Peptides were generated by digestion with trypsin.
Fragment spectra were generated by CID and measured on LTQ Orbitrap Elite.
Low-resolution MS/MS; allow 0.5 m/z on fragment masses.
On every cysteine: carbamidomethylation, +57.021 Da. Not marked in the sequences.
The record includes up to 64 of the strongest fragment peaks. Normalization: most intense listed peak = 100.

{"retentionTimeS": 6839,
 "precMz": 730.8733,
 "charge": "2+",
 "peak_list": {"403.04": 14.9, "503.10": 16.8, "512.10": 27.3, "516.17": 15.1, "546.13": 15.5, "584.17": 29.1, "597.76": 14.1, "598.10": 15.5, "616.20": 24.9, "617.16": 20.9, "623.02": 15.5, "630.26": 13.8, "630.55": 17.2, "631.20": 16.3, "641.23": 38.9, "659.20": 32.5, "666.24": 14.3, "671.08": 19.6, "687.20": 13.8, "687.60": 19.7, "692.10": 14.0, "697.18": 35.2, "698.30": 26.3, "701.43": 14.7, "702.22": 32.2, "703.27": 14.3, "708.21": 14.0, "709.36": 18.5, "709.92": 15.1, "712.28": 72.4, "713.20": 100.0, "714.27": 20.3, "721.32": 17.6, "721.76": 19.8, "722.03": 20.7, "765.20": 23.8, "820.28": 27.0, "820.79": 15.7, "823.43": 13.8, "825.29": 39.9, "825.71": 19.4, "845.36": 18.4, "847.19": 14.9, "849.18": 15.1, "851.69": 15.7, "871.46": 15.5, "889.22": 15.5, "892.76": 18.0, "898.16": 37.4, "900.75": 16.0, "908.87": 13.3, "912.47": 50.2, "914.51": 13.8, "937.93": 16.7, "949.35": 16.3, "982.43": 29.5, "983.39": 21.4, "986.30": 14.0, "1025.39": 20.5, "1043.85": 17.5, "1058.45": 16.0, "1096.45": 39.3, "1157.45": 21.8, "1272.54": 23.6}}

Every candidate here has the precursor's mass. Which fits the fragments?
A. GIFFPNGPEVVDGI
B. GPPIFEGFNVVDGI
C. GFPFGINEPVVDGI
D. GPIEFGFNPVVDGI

Select B (GPPIFEGFNVVDGI).

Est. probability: 0.99
Marked peaks: 403.04 y4; 616.20 y6; 820.28 y8; 949.35 y9; 1096.45 y10; 512.10 b5; 641.23 b6; 845.36 b8; 1058.45 b10; 1157.45 b11; 1272.54 b12; 722.03 prec-H2O++